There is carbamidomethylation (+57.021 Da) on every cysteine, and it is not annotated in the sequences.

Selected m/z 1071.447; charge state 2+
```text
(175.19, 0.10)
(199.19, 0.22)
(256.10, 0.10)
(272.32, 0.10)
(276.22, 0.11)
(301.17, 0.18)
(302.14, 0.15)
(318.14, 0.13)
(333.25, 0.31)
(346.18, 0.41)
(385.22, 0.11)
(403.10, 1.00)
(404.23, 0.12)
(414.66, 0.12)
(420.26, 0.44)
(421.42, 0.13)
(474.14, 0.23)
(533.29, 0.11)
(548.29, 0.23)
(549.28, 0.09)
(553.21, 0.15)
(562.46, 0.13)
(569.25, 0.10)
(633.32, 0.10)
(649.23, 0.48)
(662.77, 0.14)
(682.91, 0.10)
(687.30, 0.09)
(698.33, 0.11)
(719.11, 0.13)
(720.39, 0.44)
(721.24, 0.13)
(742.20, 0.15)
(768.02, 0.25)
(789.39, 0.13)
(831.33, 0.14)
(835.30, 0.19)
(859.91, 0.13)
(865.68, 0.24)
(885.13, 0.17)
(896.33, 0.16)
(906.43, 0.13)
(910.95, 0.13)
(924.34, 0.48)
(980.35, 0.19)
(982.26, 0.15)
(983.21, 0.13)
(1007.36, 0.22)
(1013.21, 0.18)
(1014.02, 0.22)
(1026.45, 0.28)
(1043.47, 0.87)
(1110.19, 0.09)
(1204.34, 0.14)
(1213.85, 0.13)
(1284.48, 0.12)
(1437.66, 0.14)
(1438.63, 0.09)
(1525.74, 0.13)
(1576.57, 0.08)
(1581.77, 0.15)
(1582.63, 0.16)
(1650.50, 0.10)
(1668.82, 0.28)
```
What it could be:
* [Acetyl]-MATQSDLM[Oxidation]ELEMAMDPDR	very low
* [Acetyl]-MATQSDLMELEMAM[Oxidation]DPDR	very low
* [Acetyl]-MATQSDLMELEMAMDP[Oxidation]DR	very low
* [Acetyl]-MATQSDLMELEM[Oxidation]AMDPDR	very low
Same sequence; the site is what is uncertain.
Protein match: Catenin beta-1 (ctnnb1, F1QGH7)
Residues: 1-18
Observed mass: 2140.879 Da
Explained peaks (top candidate):
175.19,y1
318.14,a3
346.18,b3
474.14,b4
533.29,a5
633.32,y5
687.30,y6-17
789.39,b7
835.30,y7
1581.77,y13
1582.63,y13 M+1
1668.82,y14

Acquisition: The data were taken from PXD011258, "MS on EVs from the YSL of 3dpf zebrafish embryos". The sample originates from Danio rerio. Sample conditions: material: extracellular vesicles. enzyme=trypsin. Mass spectrometer LTQ Orbitrap, fragmentation HCD. Fragment masses are of low resolution, good to about 0.5 m/z.